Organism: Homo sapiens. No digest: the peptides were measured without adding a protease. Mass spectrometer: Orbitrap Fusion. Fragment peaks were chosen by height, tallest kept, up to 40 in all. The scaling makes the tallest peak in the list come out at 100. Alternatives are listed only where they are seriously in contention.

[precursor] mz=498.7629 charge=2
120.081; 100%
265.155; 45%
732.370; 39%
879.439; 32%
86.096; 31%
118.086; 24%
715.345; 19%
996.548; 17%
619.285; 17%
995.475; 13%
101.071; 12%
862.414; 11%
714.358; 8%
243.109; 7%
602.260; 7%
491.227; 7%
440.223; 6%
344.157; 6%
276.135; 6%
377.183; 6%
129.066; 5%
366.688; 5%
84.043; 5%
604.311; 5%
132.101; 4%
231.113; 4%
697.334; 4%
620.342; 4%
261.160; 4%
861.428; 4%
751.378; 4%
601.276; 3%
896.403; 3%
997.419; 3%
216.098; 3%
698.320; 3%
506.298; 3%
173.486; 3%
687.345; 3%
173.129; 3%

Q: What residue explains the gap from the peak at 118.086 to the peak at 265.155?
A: Measured gap 147.069 versus residue mass 147.068: a match to phenylalanine (F).

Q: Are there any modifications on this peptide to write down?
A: Nope.

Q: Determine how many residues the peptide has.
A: Peptide length = 9 residues.

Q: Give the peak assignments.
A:
118.086: y1
265.155: y2
506.298: y4
620.342: y5
129.066: b2
276.135: b3
377.183: b4
491.227: b5
619.285: b6
732.370: b7
879.439: b8
601.276: b6-H2O
602.260: b6-NH3
714.358: b7-H2O
715.345: b7-NH3
861.428: b8-H2O
862.414: b8-NH3
101.071: a2
216.098: internal-TN
243.109: internal-NQ
261.160: internal-IF
344.157: internal-TNQ
84.043: immonium Q-NH3
86.096: immonium L/I
120.081: immonium F

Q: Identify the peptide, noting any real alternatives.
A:
* GAFTNQIFV, probability 0.99

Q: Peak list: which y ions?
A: y1, y2, y4 and y5.

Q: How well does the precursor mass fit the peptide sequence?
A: The mass error is +3.6 ppm, as the calculated m/z is 498.7611.

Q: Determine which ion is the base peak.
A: m/z 120.081 is due to immonium F, that is, the immonium ion of phenylalanine.